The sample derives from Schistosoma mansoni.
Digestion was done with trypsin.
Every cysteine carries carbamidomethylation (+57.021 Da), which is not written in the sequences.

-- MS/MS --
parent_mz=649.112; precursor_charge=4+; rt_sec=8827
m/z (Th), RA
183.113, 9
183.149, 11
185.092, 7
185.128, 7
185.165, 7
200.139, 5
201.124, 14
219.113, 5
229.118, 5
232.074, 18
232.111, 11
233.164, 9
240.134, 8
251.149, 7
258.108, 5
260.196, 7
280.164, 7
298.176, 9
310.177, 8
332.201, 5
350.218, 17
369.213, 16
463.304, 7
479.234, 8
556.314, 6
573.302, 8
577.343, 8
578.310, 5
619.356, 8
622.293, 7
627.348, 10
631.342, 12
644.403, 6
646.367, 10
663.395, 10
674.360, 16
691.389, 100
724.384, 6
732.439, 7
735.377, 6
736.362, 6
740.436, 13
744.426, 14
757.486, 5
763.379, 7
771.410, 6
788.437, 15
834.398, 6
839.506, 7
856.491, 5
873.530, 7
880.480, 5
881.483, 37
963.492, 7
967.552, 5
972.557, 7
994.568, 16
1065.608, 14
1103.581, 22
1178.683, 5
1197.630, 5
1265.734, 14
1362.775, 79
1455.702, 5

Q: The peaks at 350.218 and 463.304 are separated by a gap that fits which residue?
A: The two peaks differ by 113.086; this matches leucine or isoleucine (L/I), residue mass 113.084.

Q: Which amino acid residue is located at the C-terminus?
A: Lysine, written K.

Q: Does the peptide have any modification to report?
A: The answer is no.

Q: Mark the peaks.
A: 260.196 (y2 +IK) | 631.342 (y5 +NQE) | 744.426 (y6 +L) | 881.483 (y7 +H) | 994.568 (y8 +I) | 1065.608 (y9 +A) | 1178.683 (y10 +L) | 1265.734 (y11 +S) | 1362.775 (y12 +P) | 350.218 (b3 +LVH) | 463.304 (b4 +I) | 577.343 (b5 +N) | 691.389 (b6 +N) | 788.437 (b7 +P) | 972.557 (b9 +IA) | 674.360 (b6-NH3) | 771.410 (b7-NH3) | 185.165 (a2) | 663.395 (a6) | 183.113 (int(SL-H2O)) | 185.092 (int(PS)) | 185.128 (int(IA)) | 201.124 (int(SL)) | 232.074 (int(AC)) | 251.149 (int(HI)) | 258.108 (int(QE)) | 280.164 (int(PSL-H2O)) | 298.176 (int(PSL)) | 369.213 (int(PSLA)) | 479.234 (int(HINN)) | 619.356 (int(PSLAIH))

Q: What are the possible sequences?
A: LVHINNPIACVPSLAIHLNQEIK
Estimated probability: 99%

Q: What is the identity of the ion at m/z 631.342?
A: m/z 631.342 represents y5, namely the last 5 residues (NQEIK), charge 1+.

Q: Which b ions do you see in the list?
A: b3, b4, b5, b6, b7 and b9.

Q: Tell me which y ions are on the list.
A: y2, y5, y6, y7, y8, y9, y10, y11 and y12.

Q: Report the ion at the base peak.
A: That's b6 at m/z 691.389, in other words the first 6 residues (LVHINN), charge 1+.